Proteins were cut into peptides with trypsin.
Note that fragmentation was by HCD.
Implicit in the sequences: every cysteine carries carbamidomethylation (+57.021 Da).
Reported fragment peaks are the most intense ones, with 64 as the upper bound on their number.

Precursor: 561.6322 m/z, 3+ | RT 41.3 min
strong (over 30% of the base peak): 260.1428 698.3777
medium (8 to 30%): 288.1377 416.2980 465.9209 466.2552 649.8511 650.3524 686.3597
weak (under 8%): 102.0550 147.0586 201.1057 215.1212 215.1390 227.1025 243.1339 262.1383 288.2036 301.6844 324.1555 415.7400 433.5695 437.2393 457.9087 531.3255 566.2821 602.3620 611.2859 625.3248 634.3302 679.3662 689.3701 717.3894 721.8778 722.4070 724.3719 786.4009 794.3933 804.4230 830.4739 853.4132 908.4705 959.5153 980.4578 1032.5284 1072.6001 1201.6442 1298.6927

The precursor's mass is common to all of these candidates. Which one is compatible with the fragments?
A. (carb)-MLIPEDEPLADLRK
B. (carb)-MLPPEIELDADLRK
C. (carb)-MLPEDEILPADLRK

Best fit: B
Matched b and y ions stand at 6 for A, 17 for B and 8 for C.

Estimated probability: 99%
Labelled peaks:
E immonium 102.0550
a1 147.0586
int EI-CO 215.1390
int PE 227.1025
int EI 243.1339
a2 260.1428
b2 288.1377
y5 2+ 301.6844
int PPE 324.1555
y7 2+ 415.7400
y3 416.2980
y11 3+ 433.5695
int LPPE 437.2393
y12 3+ 465.9209
y12 3+ 13C 466.2552
y4 531.3255
int PPEIE 566.2821
y5 602.3620
b5 611.2859
y11 2+ 649.8511
y11 2+ 13C 650.3524
int PPEIEL 679.3662
y12-H2O 2+ 689.3701
y12 2+ 698.3777
y6 717.3894
b6 724.3719
y7 830.4739
b7 853.4132
y8 959.5153
y9 1072.6001
y10 1201.6442
y11 1298.6927